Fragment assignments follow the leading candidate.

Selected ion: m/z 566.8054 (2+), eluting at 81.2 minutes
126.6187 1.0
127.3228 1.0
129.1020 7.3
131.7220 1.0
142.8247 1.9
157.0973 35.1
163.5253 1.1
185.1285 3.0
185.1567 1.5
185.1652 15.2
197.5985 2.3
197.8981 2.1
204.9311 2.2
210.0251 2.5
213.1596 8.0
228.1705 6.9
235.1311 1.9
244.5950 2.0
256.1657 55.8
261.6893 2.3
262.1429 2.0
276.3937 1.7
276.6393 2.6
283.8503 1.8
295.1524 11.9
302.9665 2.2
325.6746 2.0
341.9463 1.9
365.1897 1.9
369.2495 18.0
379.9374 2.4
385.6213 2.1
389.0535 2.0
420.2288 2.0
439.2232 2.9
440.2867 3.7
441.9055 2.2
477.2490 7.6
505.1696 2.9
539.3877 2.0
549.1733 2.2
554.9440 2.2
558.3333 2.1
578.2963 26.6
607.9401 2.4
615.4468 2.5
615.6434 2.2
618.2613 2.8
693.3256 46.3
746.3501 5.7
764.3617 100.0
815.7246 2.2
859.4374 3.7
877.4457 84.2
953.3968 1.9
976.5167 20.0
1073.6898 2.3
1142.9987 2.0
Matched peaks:
a1 129.1020
b1 157.0973
internal IA 185.1285
internal VI-CO 185.1652
internal VI 213.1596
a2 228.1705
b2 256.1657
b3 369.2495
y3 420.2288
y8²⁺ 439.2232
b4 440.2867
y4 477.2490
y5 578.2963
y6 693.3256
y7-H2O 746.3501
y7 764.3617
y8-H2O 859.4374
y8 877.4457
y9 976.5167
Assignment: [Carbamyl]-LVIADTGC[Carbamidomethyl]LK
How sure: very likely, 85%
Competing matches: none of these (long shot, 15%)
Formula: C48H85N13O16S | Theoretical neutral mass: 1131.5958 Da | Mass error: +0.4 ppm | Intensity explained: 84% | Cleavages seen: 7 of 9 | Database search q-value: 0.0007 | Source protein: 3-dehydroquinate synthase (aroB, Q3ZZN1) | Protein's organism: Dehalococcoides mccartyi | Observed mass: 1131.596 Da

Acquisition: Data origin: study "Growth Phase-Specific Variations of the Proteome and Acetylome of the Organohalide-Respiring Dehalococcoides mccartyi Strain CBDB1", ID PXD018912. The analysed material came from Dehalococcoides mccartyi CBDB1. The study examines how the proteome and the lysine acetylome of the organohalide-respiring bacterium Dehalococcoides mccartyi strain CBDB1 change across growth phases when it grows on 1,2,3-trichlorobenzene. Triplicate cultures were harvested in exponential and stationary phase. A second experiment also covered the inoculum and a control culture without electron acceptor, alongside transcript quantification of reductive dehalogenase genes. Experimental condition: strain: CBDB1; material: cells; medium: carbonate-buffered synthetic medium with acetate, hydrogen and 1,2,3-trichlorobenzene. The proteins were cleaved with trypsin.